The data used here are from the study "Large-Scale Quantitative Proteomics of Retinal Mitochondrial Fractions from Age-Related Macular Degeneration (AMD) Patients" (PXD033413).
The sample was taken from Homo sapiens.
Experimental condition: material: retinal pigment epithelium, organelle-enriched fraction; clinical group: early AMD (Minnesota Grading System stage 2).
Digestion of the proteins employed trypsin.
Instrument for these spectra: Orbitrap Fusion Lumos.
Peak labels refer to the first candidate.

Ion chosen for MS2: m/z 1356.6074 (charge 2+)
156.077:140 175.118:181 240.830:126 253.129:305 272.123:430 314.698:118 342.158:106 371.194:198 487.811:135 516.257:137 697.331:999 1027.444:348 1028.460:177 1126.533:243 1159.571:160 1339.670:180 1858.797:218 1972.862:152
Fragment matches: [(175.118, "y1"), (697.331, "y5"), (1027.444, "y9"), (1126.533, "y10"), (272.123, "b3"), (371.194, "b4")]
Suggested sequence: AAEVPSSVIEDC(+57.02)DNVVTGGDPFYDR (prob. 0.90)
Modified residues: carbamidomethylation on C12
Calculated mass: 2711.2021 Da
Error: -0.7 ppm
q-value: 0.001
Protein's organism: Homo sapiens
Measured neutral mass: 2711.200 Da
Residues the ladder does not order: A1-E3, P5-V15, T17-D20, P21-D24